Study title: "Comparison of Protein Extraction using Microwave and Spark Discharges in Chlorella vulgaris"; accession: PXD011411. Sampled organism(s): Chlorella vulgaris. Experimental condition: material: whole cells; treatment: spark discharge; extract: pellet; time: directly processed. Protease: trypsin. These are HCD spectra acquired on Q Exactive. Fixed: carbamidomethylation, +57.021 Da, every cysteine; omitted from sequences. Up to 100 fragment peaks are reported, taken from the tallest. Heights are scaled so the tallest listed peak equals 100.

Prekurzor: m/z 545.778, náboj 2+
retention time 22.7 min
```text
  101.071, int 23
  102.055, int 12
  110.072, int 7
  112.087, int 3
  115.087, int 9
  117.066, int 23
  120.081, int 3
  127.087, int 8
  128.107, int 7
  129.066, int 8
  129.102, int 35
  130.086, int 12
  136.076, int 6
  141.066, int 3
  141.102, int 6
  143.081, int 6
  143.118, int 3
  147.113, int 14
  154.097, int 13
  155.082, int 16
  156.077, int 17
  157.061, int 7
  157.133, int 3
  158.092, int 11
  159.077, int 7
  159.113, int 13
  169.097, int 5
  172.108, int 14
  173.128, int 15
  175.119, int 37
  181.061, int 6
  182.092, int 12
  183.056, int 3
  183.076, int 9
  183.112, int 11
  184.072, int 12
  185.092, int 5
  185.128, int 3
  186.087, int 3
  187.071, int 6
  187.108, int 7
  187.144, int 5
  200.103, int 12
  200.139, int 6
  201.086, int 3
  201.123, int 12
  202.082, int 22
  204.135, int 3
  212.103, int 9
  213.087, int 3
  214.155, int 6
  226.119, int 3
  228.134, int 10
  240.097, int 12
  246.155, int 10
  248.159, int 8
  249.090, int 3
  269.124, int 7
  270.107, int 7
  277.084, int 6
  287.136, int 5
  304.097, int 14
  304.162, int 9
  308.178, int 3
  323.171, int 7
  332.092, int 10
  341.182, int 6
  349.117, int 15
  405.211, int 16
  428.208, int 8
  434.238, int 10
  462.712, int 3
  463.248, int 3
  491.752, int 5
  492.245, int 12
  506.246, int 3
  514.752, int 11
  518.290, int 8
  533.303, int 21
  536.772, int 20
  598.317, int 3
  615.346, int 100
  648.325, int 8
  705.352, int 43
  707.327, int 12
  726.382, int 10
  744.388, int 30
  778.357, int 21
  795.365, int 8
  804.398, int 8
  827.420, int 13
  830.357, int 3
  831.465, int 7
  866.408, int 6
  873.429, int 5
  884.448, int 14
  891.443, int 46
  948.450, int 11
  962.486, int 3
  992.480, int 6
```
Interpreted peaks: 891.44 [y9] | 705.35 [y7] | 175.12 [y1] | 101.07 [a1] | 533.30 [y5] | 536.77 [parent-H2O^2] | 172.11 [a2] | 200.10 [b2] | 182.09 [b2-H2O] | 158.09 [y1-NH3] | 434.24 [y4] | 246.16 [y2] | 183.08 [b2-NH3] | 648.33 [y6] | 269.12 [b3-H2O] | 270.11 [b3-NH3] | 287.14 [b3] | 873.43 [y9-H2O] | 112.09 [R-NH3 immonium] | 962.49 [y10]
Suggested sequence: QASVGDVSTAR, 0.99
Formula: C43H75N15O18 | Share of listed intensity explained: 27% | Cleavages seen: 9 of 10 | Protein: ACB domain-containing protein (D9Q98_006846, A0A9D4YU83) | Location: 35-45 | Stretches of unproven order: S8-T9